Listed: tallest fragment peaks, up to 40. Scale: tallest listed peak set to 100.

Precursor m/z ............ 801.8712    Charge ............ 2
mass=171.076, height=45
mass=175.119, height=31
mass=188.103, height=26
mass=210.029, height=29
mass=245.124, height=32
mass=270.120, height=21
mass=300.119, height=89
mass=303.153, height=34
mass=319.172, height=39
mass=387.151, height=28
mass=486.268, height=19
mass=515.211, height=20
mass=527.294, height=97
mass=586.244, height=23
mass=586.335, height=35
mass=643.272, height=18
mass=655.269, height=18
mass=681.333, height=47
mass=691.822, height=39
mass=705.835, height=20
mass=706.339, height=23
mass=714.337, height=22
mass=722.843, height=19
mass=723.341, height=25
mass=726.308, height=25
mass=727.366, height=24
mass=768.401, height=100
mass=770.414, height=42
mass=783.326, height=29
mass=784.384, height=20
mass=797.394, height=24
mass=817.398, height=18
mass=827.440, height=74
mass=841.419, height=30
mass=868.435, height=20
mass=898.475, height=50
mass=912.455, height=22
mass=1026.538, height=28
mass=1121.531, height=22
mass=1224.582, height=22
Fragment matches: no ion series assigned
Best candidate: unidentified

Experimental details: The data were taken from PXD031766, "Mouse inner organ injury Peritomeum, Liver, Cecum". The origin of the sample is Mus musculus. NHS-EZ-LINK biotin-labeled matrix pulled down with streptavidin; FASP digestion with Lys-C and trypsin; nano-LC C18 (HSS T3, 105 min gradient) on Q Exactive HF, data-dependent top 10, label-free quantification. Conditions of this sample: strain: C57BL/6J; genotype: wild type; material: peritoneum; site: distant wound; treatment: surface matrix labeling with NHS-biotin and distant injury; time: 24 hours post injury; extract: streptavidin pulldown of biotin-labeled matrix. enzyme=trypsin. For these measurements the instrument was Q Exactive HF and fragmentation was done by HCD.